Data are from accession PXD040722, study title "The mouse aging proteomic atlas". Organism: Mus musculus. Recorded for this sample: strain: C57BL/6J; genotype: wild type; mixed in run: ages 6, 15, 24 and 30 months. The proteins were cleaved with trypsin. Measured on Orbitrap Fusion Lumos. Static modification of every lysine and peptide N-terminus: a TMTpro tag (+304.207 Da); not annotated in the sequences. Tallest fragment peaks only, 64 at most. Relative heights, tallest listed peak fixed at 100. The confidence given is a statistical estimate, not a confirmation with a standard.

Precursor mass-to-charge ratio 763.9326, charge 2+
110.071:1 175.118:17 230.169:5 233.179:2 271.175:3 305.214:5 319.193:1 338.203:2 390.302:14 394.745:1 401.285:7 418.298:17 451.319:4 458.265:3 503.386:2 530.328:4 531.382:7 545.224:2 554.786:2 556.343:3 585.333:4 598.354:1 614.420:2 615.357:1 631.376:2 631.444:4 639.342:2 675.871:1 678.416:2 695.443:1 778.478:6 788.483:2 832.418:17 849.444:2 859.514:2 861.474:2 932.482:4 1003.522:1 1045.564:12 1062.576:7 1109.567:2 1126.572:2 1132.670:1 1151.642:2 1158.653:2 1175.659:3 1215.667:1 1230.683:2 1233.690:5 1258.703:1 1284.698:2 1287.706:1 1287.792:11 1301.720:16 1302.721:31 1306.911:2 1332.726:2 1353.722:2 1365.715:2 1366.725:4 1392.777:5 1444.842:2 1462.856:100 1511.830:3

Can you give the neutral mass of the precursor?
1525.851 Da, the result of (m/z minus 1.00728) times 2.

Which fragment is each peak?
[(832.418, "y6-NH3"), (418.298, "b1"), (175.118, "y1"), (390.302, "a1"), (1045.564, "y8-CH4SO"), (1062.576, "b6-CH4SO"), (531.382, "b2"), (401.285, "y3"), (305.214, "tag ion"), (932.482, "y7-CH4SO"), (530.328, "y4"), (1175.659, "b7-CH4SO"), (271.175, "y2-NH3"), (849.444, "y6"), (631.376, "y5"), (503.386, "a2"), (1109.567, "y8"), (1126.572, "b6"), (678.416, "b3"), (614.420, "b3-CH4SO")]

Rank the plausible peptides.
ILM(+15.99)W(+31.99)TELIR [0.90]

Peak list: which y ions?
y1, y3, y4, y5, y6 and y8.

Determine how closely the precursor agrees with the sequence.
The calculated value is m/z 763.9322, and the resulting error is +0.5 ppm.